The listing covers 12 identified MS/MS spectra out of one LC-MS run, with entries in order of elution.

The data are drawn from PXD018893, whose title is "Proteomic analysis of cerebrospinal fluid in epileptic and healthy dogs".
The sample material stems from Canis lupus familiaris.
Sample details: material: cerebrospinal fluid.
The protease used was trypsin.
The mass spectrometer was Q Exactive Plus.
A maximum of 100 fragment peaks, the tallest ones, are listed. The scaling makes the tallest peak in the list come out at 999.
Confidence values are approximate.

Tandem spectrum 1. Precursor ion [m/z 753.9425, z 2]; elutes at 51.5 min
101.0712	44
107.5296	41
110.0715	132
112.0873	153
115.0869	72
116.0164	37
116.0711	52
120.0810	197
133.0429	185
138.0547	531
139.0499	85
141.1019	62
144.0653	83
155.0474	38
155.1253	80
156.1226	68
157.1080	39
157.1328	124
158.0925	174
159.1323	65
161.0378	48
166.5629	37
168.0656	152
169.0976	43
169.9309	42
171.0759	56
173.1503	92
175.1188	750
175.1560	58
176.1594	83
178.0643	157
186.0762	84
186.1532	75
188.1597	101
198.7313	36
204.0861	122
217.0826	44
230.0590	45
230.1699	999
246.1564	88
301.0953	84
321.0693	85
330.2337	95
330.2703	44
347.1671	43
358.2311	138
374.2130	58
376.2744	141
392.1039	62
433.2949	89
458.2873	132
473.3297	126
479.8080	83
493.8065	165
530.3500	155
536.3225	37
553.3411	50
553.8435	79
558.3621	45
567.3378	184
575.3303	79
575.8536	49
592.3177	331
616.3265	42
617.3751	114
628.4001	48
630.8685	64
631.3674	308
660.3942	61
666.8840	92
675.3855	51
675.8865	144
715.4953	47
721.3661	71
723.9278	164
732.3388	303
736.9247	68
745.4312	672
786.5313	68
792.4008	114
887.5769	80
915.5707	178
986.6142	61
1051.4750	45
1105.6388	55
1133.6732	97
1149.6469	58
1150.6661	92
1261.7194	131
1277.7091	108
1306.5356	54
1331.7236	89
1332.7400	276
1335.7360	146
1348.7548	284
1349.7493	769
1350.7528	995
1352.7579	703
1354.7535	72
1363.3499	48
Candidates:
- [TMT6plex]-QK[TMT6plex]AEAFQAR, secure
Share of listed intensity explained: 39%
Bonds covered: 8 of 8
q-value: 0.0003
Annotation: 230.1699 whole tag; 175.1188 y(1); 745.4312 precursor-NH3++; 592.3177 y(5); 631.3674 b(7)++; 120.0810 imm. F; 567.3378 b(6)++; 915.5707 b(4); 158.0925 y(1)-NH3; 493.8065 b(5)++; 112.0873 imm. R-NH3; 358.2311 b(1); 458.2873 b(4)++; 1261.7194 b(7); 792.4008 y(7); 1133.6732 b(6); 330.2337 a(1); 666.8840 b(8)++; 246.1564 y(2); 887.5769 a(4); 575.3303 y(8)++; 721.3661 y(6); 786.5313 b(3); 986.6142 b(5); 1149.6469 y(8); 374.2130 y(3); 715.4953 b(2); 101.0712 imm. Q; 157.1080 y(1)-H2O

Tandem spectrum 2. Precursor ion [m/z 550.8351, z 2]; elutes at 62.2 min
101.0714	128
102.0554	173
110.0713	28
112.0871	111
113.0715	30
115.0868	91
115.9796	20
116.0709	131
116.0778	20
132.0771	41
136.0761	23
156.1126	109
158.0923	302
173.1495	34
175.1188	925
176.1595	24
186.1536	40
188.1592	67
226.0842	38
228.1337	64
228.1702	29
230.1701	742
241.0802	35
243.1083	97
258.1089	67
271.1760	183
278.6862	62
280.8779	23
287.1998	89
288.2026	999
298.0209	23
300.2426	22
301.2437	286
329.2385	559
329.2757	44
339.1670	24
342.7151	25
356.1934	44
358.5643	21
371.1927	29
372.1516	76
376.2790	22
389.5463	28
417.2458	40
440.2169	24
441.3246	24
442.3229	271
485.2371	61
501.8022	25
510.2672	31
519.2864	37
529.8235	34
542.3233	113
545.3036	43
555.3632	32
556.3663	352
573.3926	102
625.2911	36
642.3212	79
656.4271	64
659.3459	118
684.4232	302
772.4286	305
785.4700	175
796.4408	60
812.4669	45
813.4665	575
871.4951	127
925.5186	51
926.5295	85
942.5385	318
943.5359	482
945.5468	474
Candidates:
- [TMT6plex]-VINQELR, secure
Share of listed intensity explained: 71%
Bonds covered: 6 of 6
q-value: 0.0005
Annotation: 288.2026 y(2); 175.1188 y(1); 230.1701 whole tag; 813.4665 b(5); 329.2385 b(1); 556.3663 b(3); 772.4286 y(6); 158.0923 y(1)-NH3; 684.4232 b(4); 301.2437 a(1); 442.3229 b(2); 271.1760 y(2)-NH3; 785.4700 a(5); 102.0554 imm. E; 101.0714 imm. Q; 659.3459 y(5); 542.3233 precursor-NH3++; 112.0871 imm. R-NH3; 243.1083 internal NQ; 642.3212 y(5)-NH3; 372.1516 internal NQE; 258.1089 internal QE; 656.4271 a(4); 228.1337 internal IN; 485.2371 internal INQE; 796.4408 b(5)-NH3; 356.1934 internal INQ; 545.3036 y(4); 417.2458 y(3); 371.1927 internal QEL

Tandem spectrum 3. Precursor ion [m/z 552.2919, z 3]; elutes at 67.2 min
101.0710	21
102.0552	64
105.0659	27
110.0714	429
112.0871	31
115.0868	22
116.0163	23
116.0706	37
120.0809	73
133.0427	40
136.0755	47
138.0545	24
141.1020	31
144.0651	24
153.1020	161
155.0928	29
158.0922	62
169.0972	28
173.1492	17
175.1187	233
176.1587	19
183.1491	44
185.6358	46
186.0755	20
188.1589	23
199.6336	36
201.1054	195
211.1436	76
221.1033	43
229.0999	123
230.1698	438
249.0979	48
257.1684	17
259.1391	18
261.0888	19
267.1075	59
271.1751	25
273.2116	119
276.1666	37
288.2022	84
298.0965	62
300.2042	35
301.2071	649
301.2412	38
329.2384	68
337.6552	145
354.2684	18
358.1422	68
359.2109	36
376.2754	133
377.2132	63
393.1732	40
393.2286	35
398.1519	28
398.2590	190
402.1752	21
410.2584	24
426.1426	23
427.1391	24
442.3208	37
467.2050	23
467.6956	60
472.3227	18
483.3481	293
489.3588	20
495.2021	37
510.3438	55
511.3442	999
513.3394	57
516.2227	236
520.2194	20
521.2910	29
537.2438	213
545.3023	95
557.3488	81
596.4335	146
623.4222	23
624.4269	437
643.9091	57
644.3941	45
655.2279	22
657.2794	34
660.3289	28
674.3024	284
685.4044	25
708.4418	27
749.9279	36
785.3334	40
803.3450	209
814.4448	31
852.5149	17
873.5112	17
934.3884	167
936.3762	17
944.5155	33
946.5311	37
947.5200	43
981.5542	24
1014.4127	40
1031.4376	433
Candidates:
- [TMT6plex]-APLIPMEHC[Carbamidomethyl]TTR, secure
Share of listed intensity explained: 77%
Bonds covered: 11 of 11
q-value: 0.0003
Taxon: Canis lupus
Annotation: 511.3442 b(3); 301.2071 b(1); 230.1698 whole tag; 624.4269 b(4); 1031.4376 y(8); 110.0714 imm. H; 483.3481 a(3); 674.3024 y(5); 516.2227 y(8)++; 175.1187 y(1); 537.2438 y(4); 803.3450 y(6); 201.1054 internal PM-CO; 398.2590 b(2); 934.3884 y(7); 596.4335 a(4); 337.6552 y(5)++; 229.0999 internal PM; 273.2116 a(1); 211.1436 internal PL; 358.1422 internal PME; 102.0552 imm. E; 377.2132 y(3); 298.0965 internal HC[Carbamidomethyl]; 158.0922 y(1)-NH3; 467.6956 y(7)++; 267.1075 internal EH; 249.0979 internal EH-H2O; 183.1491 internal PL-CO; 1014.4127 y(8)-NH3; 133.0427 imm. C(cam); 393.1732 y(6)-H2O++; 785.3334 y(6)-H2O; 276.1666 y(2); 495.2021 internal PMEH; 657.2794 y(5)-NH3; 112.0871 imm. R-NH3; 981.5542 b(7); 427.1391 internal EHC[Carbamidomethyl]; 655.2279 internal PMEHC[Carbamidomethyl]; 402.1752 y(6)++; 520.2194 y(4)-NH3; 261.0888 internal ME; 259.1391 y(2)-NH3; 852.5149 b(6)

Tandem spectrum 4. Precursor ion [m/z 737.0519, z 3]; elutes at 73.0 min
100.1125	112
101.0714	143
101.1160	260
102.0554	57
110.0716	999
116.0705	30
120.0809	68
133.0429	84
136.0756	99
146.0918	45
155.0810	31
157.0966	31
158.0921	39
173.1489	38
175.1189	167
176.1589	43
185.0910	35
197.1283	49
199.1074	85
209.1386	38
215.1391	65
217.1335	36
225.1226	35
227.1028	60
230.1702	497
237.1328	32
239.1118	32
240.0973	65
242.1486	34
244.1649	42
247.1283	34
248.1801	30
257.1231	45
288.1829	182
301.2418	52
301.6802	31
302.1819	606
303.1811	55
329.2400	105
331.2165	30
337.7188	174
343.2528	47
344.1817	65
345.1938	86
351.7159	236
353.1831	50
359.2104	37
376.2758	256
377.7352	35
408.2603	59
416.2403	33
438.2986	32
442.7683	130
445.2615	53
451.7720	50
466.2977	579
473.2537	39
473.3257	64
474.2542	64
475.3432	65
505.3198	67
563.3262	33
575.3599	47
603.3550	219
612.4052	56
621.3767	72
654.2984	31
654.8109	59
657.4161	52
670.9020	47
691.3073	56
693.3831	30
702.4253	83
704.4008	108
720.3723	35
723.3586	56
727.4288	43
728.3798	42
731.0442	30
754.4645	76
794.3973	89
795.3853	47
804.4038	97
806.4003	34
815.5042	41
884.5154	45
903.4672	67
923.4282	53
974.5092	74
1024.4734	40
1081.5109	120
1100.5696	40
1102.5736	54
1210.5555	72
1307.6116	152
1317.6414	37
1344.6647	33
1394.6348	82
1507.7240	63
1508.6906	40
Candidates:
- [TMT6plex]-VHHVLSPEGTEAC[Carbamidomethyl]FQLR, secure
Share of listed intensity explained: 60%
Bonds covered: 14 of 16
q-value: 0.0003
Taxon: Canis lupus
Annotation: 110.0716 imm. H; 302.1819 b(3)++; 466.2977 b(2); 230.1702 whole tag; 351.7159 b(4)++; 603.3550 b(3); 175.1189 y(1); 1307.6116 y(11); 101.0714 imm. Q; 442.7683 b(6)-H2O++; 1081.5109 y(9); 329.2400 b(1); 794.3973 y(6); 199.1074 internal PE-CO; 133.0429 imm. C(cam); 702.4253 b(4); 1394.6348 y(12); 1210.5555 y(10); 120.0809 imm. F; 1507.7240 y(13); 227.1028 internal PE; 408.2603 b(5)++; 102.0554 imm. E; 723.3586 y(5); 923.4282 y(7); 301.2418 a(1); 451.7720 b(6)++; 575.3599 a(3); 795.3853 y(14)-NH3++; 815.5042 b(5); 1024.4734 y(8); 158.0921 y(1)-NH3; 209.1386 internal HV-CO; 185.0910 internal SP; 242.1486 internal QL; 563.3262 y(4); 237.1328 internal HV; 438.2986 a(2); 157.0966 internal SP-CO; 654.2984 y(11)++; 731.0442 precursor-H2O+++

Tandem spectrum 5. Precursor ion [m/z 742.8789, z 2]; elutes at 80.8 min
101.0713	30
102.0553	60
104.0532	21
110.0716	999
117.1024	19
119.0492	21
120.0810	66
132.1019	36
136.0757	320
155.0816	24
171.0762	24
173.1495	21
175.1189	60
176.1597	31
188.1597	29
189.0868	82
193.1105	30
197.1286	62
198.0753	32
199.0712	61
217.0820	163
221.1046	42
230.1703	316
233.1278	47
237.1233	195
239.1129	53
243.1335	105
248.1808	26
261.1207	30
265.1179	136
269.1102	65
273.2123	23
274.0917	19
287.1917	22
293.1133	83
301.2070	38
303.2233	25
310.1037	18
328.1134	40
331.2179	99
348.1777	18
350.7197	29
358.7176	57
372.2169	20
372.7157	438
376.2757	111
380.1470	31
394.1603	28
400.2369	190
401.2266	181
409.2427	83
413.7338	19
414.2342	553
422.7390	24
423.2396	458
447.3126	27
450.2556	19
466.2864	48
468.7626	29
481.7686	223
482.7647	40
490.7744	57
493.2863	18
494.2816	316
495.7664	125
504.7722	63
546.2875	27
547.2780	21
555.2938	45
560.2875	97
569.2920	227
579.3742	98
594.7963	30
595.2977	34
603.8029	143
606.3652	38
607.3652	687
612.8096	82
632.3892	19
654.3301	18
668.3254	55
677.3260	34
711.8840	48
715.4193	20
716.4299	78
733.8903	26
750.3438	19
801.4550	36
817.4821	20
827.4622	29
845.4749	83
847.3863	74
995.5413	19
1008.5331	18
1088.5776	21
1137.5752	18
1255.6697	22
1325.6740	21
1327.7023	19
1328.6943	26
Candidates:
- [TMT6plex]-TYLHTYESEI, secure
Share of listed intensity explained: 67%
Bonds covered: 8 of 9
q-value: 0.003
Taxon: Canis lupus
Annotation: 110.0716 imm. H; 607.3652 b(3); 414.2342 b(5)-H2O++; 423.2396 b(5)++; 136.0757 imm. Y; 230.1703 whole tag; 494.2816 b(2); 569.2920 b(7)++; 237.1233 internal TY-CO; 217.0820 internal ES; 603.8029 b(8)-H2O++; 265.1179 internal TY; 495.7664 b(6)-H2O++; 243.1335 y(2)-H2O; 331.2179 b(1); 579.3742 a(3); 560.2875 b(7)-H2O++; 293.1133 internal YE; 845.4749 b(5); 612.8096 b(8)++; 189.0868 internal ES-CO; 504.7722 b(6)++; 199.0712 internal ES-H2O; 102.0553 imm. E; 668.3254 b(9)-H2O++; 239.1129 internal HT; 466.2864 a(2); 221.1046 internal HT-H2O; 132.1019 y(1); 677.3260 b(9)++; 380.1470 internal YES; 827.4622 b(5)-H2O; 394.1603 internal TYE; 303.2233 a(1); 817.4821 a(5); 1008.5331 b(6); 1137.5752 b(7); 348.1777 y(3)

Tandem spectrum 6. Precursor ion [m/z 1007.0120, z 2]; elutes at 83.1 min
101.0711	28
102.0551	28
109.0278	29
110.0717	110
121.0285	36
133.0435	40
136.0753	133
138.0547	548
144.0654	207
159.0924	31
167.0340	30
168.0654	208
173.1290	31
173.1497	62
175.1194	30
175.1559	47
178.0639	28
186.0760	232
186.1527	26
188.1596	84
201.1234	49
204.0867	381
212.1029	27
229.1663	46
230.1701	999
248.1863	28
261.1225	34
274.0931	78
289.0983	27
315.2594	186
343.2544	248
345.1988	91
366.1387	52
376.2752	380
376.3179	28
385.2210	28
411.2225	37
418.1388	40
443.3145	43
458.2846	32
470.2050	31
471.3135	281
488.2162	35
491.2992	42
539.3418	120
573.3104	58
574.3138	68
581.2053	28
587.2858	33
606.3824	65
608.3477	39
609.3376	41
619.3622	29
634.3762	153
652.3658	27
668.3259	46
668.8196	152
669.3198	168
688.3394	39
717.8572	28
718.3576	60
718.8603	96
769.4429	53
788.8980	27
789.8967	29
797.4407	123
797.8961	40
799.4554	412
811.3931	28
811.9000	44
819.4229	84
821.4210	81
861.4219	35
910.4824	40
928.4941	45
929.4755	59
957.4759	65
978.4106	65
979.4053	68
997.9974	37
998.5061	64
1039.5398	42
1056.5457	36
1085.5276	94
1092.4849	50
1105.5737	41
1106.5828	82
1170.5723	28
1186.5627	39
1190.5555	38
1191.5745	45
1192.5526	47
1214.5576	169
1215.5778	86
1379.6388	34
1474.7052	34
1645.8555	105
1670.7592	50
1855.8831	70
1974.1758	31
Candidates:
- [TMT6plex]-IQYYC[Carbamidomethyl]QEPYYK[TMT6plex], secure
Share of listed intensity explained: 46%
Bonds covered: 9 of 10
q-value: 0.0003
Annotation: 230.1701 whole tag; 799.4554 y(4); 376.2752 y(1); 471.3135 b(2); 343.2544 b(1); 315.2594 a(1); 1214.5576 b(7); 634.3762 b(3); 136.0753 imm. Y; 797.4407 b(4); 539.3418 y(2); 1085.5276 b(6); 957.4759 b(5); 606.3824 a(3); 998.5061 precursor-NH3++; 929.4755 a(5); 769.4429 a(4); 1670.7592 y(10); 928.4941 y(5); 443.3145 a(2); 1039.5398 y(6)-NH3; 418.1388 internal C[Carbamidomethyl]QE; 133.0435 imm. C(cam); 910.4824 y(5)-H2O; 997.9974 precursor-H2O++; 1056.5457 y(6); 1474.7052 b(9); 1379.6388 y(8); 581.2053 internal YC[Carbamidomethyl]QE; 101.0711 imm. Q; 102.0551 imm. E

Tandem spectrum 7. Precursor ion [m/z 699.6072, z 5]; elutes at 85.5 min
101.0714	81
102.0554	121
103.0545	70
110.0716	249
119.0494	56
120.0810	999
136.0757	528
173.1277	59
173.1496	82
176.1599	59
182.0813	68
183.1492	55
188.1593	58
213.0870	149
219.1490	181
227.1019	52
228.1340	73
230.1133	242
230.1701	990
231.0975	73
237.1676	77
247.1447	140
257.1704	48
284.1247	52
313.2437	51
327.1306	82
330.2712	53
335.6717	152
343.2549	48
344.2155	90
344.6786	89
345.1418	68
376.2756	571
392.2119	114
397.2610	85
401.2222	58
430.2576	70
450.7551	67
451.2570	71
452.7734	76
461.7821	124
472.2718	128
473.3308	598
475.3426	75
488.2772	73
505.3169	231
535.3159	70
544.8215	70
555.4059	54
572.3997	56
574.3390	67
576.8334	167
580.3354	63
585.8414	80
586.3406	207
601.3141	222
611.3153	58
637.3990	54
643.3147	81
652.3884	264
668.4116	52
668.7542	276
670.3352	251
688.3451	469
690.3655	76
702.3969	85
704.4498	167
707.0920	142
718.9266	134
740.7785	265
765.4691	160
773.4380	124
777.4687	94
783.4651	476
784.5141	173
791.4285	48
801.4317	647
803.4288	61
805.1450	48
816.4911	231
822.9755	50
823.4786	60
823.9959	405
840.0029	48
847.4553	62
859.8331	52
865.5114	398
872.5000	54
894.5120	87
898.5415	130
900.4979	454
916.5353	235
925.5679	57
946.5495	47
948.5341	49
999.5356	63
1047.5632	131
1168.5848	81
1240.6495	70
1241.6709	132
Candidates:
- [TMT6plex]-NQESLVFVQTDK[TMT6plex]PIYK[TMT6plex]PDQTVK[TMT6plex], secure
Share of listed intensity explained: 63%
Bonds covered: 18 of 21
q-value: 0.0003
Taxon: Canis lupus
Annotation: 120.0810 imm. F; 230.1701 whole tag; 801.4317 b(5); 376.2756 y(1); 136.0757 imm. Y; 783.4651 y(14)+++; 688.3451 b(4); 900.4979 b(6); 823.9959 y(10)++; 865.5114 y(16)+++; 668.7542 y(11)+++; 740.7785 y(13)+++; 670.3352 b(4)-H2O; 230.1133 internal QT; 916.5353 y(6); 816.4911 y(15)+++; 601.3141 b(3); 219.1490 internal VF-CO; 704.4498 y(4); 213.0870 internal PD; 707.0920 y(12)+++; 247.1447 internal VF; 718.9266 y(8)++; 1047.5632 b(7); 898.5415 y(17)+++; 472.2718 b(2); 773.4380 a(5); 102.0554 imm. E; 344.2155 b(1); 702.3969 internal QTDK[TMT6plex]; 327.1306 internal QES-H2O; 101.0714 imm. Q; 475.3426 y(2); 228.1340 internal VQ; 345.1418 internal QES; 574.3390 internal TDK[TMT6plex]; 872.5000 a(6); 637.3990 y(7)++

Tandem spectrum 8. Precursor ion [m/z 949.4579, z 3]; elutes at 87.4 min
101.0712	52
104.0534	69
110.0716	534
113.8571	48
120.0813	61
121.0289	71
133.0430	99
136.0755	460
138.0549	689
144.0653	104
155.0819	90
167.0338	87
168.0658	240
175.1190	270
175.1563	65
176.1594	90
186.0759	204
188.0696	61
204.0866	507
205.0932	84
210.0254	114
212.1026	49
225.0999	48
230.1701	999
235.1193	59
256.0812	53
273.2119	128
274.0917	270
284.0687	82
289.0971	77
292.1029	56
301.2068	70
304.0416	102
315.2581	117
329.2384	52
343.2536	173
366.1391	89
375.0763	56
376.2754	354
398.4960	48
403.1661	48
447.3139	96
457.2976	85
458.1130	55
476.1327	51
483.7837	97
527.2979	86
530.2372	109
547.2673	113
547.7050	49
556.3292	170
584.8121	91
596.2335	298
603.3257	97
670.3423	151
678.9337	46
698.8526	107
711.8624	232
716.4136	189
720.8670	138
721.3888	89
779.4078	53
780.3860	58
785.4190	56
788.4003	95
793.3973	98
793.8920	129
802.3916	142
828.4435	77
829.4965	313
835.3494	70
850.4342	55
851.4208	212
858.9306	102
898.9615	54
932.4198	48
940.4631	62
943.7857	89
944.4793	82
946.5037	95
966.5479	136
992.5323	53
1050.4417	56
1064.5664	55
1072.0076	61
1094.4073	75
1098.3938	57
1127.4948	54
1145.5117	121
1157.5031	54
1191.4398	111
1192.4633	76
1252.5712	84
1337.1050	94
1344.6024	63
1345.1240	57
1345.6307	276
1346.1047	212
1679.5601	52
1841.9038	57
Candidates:
- [TMT6plex]-INHC[Carbamidomethyl]EFDK[TMT6plex]FFSQGC[Carbamidomethyl]APGSMR, probable
Share of listed intensity explained: 27%
Bonds covered: 8 of 19
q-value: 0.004
Annotation: 230.1701 whole tag; 110.0716 imm. H; 175.1190 y(1); 851.4208 y(13)++; 343.2536 b(1); 1145.5117 b(7); 315.2581 a(1); 547.2673 y(5); 530.2372 y(5)-NH3; 133.0430 imm. C(cam); 943.7857 precursor-NH3+++; 457.2976 b(2); 1252.5712 y(19)++; 835.3494 y(8); 104.0534 imm. M; 1344.6024 y(12); 120.0813 imm. F; 1050.4417 y(10); 898.9615 b(10)++; 1127.4948 b(7)-H2O; 101.0712 imm. Q

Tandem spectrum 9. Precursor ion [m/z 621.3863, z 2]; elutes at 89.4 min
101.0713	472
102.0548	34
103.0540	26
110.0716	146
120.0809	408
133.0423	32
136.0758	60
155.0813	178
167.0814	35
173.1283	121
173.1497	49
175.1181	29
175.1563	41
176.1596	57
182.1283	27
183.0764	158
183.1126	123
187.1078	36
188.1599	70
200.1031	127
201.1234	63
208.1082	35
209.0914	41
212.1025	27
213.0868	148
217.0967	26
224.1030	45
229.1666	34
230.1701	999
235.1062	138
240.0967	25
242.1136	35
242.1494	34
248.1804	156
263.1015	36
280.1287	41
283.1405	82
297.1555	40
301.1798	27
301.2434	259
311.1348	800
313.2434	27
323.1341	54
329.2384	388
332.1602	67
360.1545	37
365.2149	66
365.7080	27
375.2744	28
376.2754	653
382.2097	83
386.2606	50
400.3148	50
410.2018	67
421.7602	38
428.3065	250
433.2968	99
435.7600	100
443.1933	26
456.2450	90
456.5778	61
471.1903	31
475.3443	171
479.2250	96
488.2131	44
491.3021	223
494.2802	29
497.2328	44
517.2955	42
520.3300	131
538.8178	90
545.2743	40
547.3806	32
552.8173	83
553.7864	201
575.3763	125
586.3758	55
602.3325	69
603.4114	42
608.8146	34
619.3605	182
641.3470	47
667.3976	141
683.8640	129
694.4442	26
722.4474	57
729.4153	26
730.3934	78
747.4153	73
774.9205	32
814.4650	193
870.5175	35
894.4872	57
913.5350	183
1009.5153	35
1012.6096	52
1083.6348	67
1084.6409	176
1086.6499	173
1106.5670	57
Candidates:
- [TMT6plex]-VVFFSGK[TMT6plex], secure
Share of listed intensity explained: 36%
Bonds covered: 6 of 6
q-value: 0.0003
Taxon: Canis lupus
Annotation: 230.1701 whole tag; 376.2754 y(1); 120.0809 imm. F; 329.2384 b(1); 301.2434 a(1); 428.3065 b(2); 814.4650 y(5); 913.5350 y(6); 667.3976 y(4); 520.3300 y(3); 575.3763 b(3); 433.2968 y(2); 722.4474 b(4); 400.3148 a(2); 547.3806 a(3); 694.4442 a(4)

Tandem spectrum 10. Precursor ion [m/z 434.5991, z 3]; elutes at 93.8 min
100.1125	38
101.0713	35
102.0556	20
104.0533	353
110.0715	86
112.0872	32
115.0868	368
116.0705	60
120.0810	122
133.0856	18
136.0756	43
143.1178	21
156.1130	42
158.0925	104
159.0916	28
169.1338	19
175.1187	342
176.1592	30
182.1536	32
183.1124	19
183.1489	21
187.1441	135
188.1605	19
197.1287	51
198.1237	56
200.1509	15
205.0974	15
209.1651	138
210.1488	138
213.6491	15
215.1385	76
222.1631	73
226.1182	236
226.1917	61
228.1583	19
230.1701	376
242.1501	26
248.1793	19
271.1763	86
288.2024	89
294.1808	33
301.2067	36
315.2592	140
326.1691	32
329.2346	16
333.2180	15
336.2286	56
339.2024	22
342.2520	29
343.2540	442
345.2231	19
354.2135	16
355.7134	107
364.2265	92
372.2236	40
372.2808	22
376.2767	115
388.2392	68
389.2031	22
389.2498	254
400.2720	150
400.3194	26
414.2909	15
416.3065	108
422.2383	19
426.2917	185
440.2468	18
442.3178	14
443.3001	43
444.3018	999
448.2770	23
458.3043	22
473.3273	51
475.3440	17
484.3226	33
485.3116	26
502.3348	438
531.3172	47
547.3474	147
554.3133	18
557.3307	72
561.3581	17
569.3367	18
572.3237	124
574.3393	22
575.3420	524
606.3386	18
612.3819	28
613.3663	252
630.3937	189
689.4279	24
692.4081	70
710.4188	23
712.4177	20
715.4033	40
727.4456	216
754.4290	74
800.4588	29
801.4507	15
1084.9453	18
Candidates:
- [TMT6plex]-LTMPQLTLR, secure
Share of listed intensity explained: 69%
Bonds covered: 8 of 8
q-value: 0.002
Taxon: Canis lupus
Annotation: 444.3018 b(2); 575.3420 b(3); 343.2540 b(1); 502.3348 y(4); 230.1701 whole tag; 104.0533 imm. M; 175.1187 y(1); 389.2498 y(3); 613.3663 y(5)-NH3; 226.1182 internal PQ; 727.4456 y(6); 630.3937 y(5); 426.2917 b(2)-H2O; 547.3474 a(3); 315.2592 a(1); 187.1441 internal LT-CO; 416.3065 a(2); 355.7134 y(6)-NH3++; 158.0925 y(1)-NH3; 364.2265 y(6)++; 288.2024 y(2); 271.1763 y(2)-NH3; 215.1385 internal LT; 557.3307 b(3)-H2O; 198.1237 internal PQ-CO; 197.1287 internal LT-H2O; 372.2236 y(3)-NH3; 101.0713 imm. Q; 484.3226 y(4)-H2O; 112.0872 imm. R-NH3; 800.4588 b(5); 612.3819 y(5)-H2O; 485.3116 y(4)-NH3; 242.1501 internal QL; 710.4188 y(6)-NH3; 339.2024 internal PQL; 440.2468 internal PQLT

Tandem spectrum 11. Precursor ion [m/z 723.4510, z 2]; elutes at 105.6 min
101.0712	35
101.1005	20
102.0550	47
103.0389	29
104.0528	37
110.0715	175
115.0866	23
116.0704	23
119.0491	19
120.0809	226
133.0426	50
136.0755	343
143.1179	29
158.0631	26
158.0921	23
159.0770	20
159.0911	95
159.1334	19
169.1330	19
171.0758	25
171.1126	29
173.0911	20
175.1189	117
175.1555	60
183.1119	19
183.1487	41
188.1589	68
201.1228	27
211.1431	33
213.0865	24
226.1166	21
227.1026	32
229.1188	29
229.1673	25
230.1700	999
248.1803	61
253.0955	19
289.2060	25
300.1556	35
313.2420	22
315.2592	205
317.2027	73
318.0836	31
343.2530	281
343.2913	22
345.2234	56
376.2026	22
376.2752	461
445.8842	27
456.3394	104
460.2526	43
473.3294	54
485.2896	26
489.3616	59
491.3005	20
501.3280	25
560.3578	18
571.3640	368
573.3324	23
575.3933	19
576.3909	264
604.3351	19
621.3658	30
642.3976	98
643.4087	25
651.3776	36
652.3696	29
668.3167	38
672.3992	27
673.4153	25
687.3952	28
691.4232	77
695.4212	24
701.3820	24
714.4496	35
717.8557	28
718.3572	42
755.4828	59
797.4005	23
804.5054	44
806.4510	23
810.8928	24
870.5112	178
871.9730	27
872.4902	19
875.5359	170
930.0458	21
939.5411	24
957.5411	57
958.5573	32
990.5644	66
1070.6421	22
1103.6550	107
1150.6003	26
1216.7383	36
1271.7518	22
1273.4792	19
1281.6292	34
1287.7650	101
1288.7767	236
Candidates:
- [TMT6plex]-ILDALDSIK[TMT6plex], secure
Share of listed intensity explained: 52%
Bonds covered: 8 of 8
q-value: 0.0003
Taxon: Canis lupus
Annotation: 230.1700 whole tag; 376.2752 y(1); 571.3640 b(3); 343.2530 b(1); 576.3909 y(3); 315.2592 a(1); 870.5112 b(6); 875.5359 y(6); 1103.6550 y(8); 456.3394 b(2); 642.3976 b(4); 691.4232 y(4); 990.5644 y(7); 755.4828 b(5); 489.3616 y(2); 957.5411 b(7); 804.5054 y(5); 300.1556 internal LDA; 714.4496 precursor-H2O++; 673.4153 y(4)-H2O; 939.5411 b(7)-H2O; 1070.6421 b(8)

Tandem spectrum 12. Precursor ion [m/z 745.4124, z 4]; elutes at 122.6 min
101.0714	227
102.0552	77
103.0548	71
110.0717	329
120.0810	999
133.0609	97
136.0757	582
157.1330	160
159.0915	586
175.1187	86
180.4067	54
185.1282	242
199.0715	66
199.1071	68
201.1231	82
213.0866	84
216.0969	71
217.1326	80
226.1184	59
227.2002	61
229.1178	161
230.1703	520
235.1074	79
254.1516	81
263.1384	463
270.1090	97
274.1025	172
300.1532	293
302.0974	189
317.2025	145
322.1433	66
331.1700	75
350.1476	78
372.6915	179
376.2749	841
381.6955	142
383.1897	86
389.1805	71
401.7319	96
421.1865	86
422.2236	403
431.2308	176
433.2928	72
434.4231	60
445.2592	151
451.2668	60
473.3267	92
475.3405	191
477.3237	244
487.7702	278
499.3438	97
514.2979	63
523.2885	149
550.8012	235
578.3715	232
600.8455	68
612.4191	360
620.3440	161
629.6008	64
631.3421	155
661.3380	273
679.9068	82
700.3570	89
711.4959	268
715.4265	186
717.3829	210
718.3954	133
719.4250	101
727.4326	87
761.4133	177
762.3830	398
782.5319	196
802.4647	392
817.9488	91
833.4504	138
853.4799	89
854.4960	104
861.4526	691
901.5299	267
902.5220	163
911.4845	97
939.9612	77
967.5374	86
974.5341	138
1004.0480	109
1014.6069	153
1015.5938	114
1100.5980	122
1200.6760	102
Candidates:
- [TMT6plex]-STQDTVIALDALSAYWIVSHTTK[TMT6plex], secure
Share of listed intensity explained: 46%
Bonds covered: 17 of 22
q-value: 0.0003
Annotation: 376.2749 y(1); 861.4526 b(6); 159.0915 imm. W; 136.0757 imm. Y; 230.1703 whole tag; 762.3830 b(5); 802.4647 y(5); 110.0717 imm. H; 300.1532 internal ALD; 661.3380 b(4); 901.5299 y(6); 477.3237 y(2); 578.3715 y(3); 101.0714 imm. Q; 715.4265 y(4); 761.4133 y(11)++; 1014.6069 y(7); 317.2025 b(1); 833.4504 a(6); 974.5341 b(7); 1100.5980 y(18)-NH3++; 1200.6760 y(8); 401.7319 y(5)++; 817.9488 y(12)++; 853.4799 y(13)++; 421.1865 internal AYW; 967.5374 y(15)++; 600.8455 y(8)++; 451.2668 y(6)++